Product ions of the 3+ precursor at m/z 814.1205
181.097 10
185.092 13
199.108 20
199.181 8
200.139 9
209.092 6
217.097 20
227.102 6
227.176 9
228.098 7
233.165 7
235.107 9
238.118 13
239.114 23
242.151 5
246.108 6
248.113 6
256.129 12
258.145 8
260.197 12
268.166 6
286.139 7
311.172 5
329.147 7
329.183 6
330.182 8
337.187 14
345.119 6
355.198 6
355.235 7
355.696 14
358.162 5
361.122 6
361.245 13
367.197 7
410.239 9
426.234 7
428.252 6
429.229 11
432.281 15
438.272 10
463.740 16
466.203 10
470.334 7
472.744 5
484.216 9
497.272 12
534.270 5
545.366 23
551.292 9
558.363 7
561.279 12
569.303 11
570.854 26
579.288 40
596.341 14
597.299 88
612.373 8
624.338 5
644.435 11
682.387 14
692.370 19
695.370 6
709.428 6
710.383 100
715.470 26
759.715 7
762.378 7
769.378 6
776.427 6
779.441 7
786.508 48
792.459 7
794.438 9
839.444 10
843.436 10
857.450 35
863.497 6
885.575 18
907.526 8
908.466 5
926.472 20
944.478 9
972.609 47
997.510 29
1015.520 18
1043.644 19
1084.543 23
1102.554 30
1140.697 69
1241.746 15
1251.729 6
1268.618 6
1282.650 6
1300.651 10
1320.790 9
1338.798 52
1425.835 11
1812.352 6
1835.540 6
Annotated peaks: 260.197 = y2 +LK | 361.245 = y3 +T | 432.281 = y4 +A | 545.366 = y5 +L | 644.435 = y6 +V | 715.470 = y7 +A | 786.508 = y8 +A | 885.575 = y9 +V | 972.609 = y10 +S | 1043.644 = y11 +A | 1140.697 = y12 +P | 570.854 = y12^2 | 1241.746 = y13 +T | 1338.798 = y14 +P | 1425.835 = y15 +S | 792.459 = y17^2 +SA | 239.114 = b2 +HT | 484.216 = b5 +ASS | 597.299 = b6 +L | 710.383 = b7 +I | 355.696 = b7^2 | 857.450 = b8 +F | 429.229 = b8^2 | 944.478 = b9 +S | 472.744 = b9^2 | 1015.520 = b10 +A | 1102.554 = b11 +S | 1300.651 = b13 +PT | 612.373 = y13-H2O^2 | 1320.790 = y14-H2O | 466.203 = b5-H2O | 579.288 = b6-H2O | 692.370 = b7-H2O | 839.444 = b8-H2O | 926.472 = b9-H2O | 463.740 = b9-H2O^2 | 997.510 = b10-H2O | 1084.543 = b11-H2O | 1282.650 = b13-H2O | 769.378 = b16-H2O^2 | 569.303 = a6 | 682.387 = a7 | 181.097 = internal PT-H2O | 185.092 = internal SP | 199.108 = internal PT | 199.181 = internal LI-CO | 217.097 = internal FS-H2O | 227.176 = internal LI | 228.098 = internal ASS-H2O | 235.107 = internal FS | 238.118 = internal ASP-H2O | 242.151 = internal VAA | 246.108 = internal ASS | 256.129 = internal ASP | 258.145 = internal ASV | 286.139 = internal SPT | 329.183 = internal ASVA | 355.198 = internal PASV | 355.235 = internal AAVL | 367.197 = internal PTPA | 426.234 = internal PASVA | 497.272 = internal PASVAA
Suggested sequence: HTASSLIFSASPTPASVAAVLATLK
Reliability: 99%
Formula: C110H182N28O34 | Calculated monoisotopic mass: 2439.3373 Da | Bond coverage: 20 of 24 | Organism: Chlorobaculum tepidum | Neutral mass: 2439.340 Da

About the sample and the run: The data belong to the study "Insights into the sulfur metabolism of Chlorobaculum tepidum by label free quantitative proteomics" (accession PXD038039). Derived from Chlorobaculum tepidum TLS. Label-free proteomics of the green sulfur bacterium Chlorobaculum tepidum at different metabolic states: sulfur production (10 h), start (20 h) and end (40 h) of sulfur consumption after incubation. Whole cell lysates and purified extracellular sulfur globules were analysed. Lysis in S-TRAP buffer, TCEP/IAA, S-TRAP digestion, C18 desalting; nanoLC (C18, 45 min gradient for globules, 180 min for cells) on Orbitrap Fusion Lumos, DDA, HCD. Recorded for this sample: material: whole cell lysate; time: 40 hours post incubation. Digestion: trypsin. Fragment ions were generated by HCD.